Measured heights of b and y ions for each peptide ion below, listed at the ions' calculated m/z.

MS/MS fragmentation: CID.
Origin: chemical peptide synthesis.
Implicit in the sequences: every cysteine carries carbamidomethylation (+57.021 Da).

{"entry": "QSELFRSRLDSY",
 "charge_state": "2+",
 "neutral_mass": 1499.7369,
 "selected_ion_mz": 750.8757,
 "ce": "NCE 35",
 "MZ": [216.098,269.113,345.140,381.201,384.140,458.225,497.224,502.767,522.267,559.309,578.809,605.293,616.823,643.330,653.325,660.339,686.846,740.357,761.394,848.426,896.458,1004.527,1043.527,1117.611,1156.611,1285.654,1319.670,1372.686],
 "i": [1,1,2,1,1,1,1,5,1,5,13,1,100,6,2,16,2,4,1,1,1,1,1,1,1,1,1,1],
 "annotation": ["b2","y2","b3","b6++","y3","b4","y4","b8++","y8++","b9++","y9++","b5","b10++","y10++","y5","b11++","y11++","y6","b6","b7","y7","b8","y8","b9","y9","y10","b11","y11"]}

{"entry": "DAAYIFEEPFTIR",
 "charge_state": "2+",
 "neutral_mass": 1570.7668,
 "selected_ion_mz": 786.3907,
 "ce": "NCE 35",
 "MZ": [258.108,288.203,389.251,421.172,446.232,534.256,536.319,576.308,633.372,657.840,681.324,693.359,728.877,762.414,810.367,891.457,939.409,1036.462,1038.526,1151.609,1183.531,1284.578,1314.673,1385.710,1397.662],
 "i": [4,9,5,19,4,32,13,6,59,17,35,22,62,54,25,42,41,13,100,35,5,6,6,1,7],
 "annotation": ["b3","y2","y3","b4","y7++","b5","y4","y9++","y5","y10++","b6","y11++","y12++","y6","b7","y7","b8","b9","y8","y9","b10","b11","y10","y11","b12"]}

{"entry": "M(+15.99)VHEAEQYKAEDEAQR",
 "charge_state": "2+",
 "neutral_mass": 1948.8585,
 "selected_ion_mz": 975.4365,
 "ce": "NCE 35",
 "MZ": [303.178,374.215,384.170,503.257,513.213,584.250,618.284,619.294,713.292,719.334,747.327,783.855,818.364,824.351,841.351,852.385,888.381,901.919,946.459,1004.414,1109.522,1132.509,1203.546,1237.581,1332.589,1366.623,1437.661,1447.616,1566.703,1576.658,1703.762,1775.754],
 "i": [4,9,3,50,8,13,23,6,13,3,17,15,69,2,14,100,4,4,31,20,39,21,1,26,12,20,53,33,16,5,5,5],
 "annotation": ["y2","y3","b3","y4","b4","b5","y5","y10++","b6","y12++","y6","y13++","y7","b14++","b7","y14++","b15++","y15++","y8","b8","y9","b9","b10","y10","b11","y11","y12","b12","y13","b13","y14","b15"]}

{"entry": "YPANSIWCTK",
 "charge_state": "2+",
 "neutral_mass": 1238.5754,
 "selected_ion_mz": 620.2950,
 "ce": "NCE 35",
 "MZ": [248.160,261.123,332.160,354.181,408.191,446.203,454.718,490.237,533.235,538.763,594.270,646.320,707.354,794.387,832.399,908.429,979.467,992.429,1076.519,1093.477],
 "i": [3,8,6,1,11,4,1,1,2,100,30,3,12,20,3,26,39,2,7,2],
 "annotation": ["y2","b2","b3","y5++","y3","b4","y7++","y8++","b5","y9++","y4","b6","y5","y6","b7","y7","y8","b8","y9","b9"]}